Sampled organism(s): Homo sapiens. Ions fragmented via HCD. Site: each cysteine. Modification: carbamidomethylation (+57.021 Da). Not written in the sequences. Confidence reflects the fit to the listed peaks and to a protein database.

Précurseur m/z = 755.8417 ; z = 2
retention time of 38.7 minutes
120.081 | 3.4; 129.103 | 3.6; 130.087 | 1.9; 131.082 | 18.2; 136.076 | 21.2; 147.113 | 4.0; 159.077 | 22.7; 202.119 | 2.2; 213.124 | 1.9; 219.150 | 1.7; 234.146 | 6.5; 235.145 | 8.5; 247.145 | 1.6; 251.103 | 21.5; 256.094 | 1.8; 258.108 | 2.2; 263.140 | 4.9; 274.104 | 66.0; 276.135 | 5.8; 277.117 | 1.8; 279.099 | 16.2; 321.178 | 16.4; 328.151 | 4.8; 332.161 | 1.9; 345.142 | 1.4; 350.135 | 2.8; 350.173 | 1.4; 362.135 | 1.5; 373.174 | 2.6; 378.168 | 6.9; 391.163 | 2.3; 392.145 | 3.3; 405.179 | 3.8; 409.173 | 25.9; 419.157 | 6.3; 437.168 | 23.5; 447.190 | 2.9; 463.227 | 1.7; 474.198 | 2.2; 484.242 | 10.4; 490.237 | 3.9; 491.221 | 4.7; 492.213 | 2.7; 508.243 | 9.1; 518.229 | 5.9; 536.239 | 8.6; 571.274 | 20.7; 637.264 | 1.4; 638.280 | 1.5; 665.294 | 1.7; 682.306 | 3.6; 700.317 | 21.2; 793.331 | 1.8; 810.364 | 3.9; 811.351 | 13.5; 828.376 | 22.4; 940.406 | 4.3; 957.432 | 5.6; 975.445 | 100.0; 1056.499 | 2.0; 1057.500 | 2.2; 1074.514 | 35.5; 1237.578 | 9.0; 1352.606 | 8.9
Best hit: SADYVFQESYSSK
Confidence: 0.99
Mods: none; Chemical formula: C67H95N15O25; Monoisotopic mass: 1509.6624 Da; Backbone bonds with an ion: 11 of 12; Protein's organism: Homo sapiens; Neutral mass: 1509.669 Da; Order taken from the database: S1-A2
Matched peaks: immonium F 120.081, y1-H2O 129.103, y1-NH3 130.087, a2 131.082, immonium Y 136.076, y1 147.113, b2 159.077, VF-CO internal 219.150, y2 234.146, YV-CO internal 235.145, VF internal 247.145, SY internal 251.103, b3-H2O 256.094, QE internal 258.108, YV internal 263.140, b3 274.104, FQ internal 276.135, DY internal 279.099, y3 321.178, QES internal 345.142, ADY internal 350.135, DYV internal 378.168, FQE internal 405.179, a4 409.173, b4-H2O 419.157, b4 437.168, y4 484.242, FQES internal 492.213, a5 508.243, b5-H2O 518.229, b5 536.239, y5 571.274, b6-H2O 665.294, y6-H2O 682.306, y6 700.317, y7-H2O 810.364, y7 828.376, b8 940.406, y8-H2O 957.432, y8 975.445, y9-H2O 1056.499, y9-H2O M+1 1057.500, y9 1074.514, y10 1237.578, y11 1352.606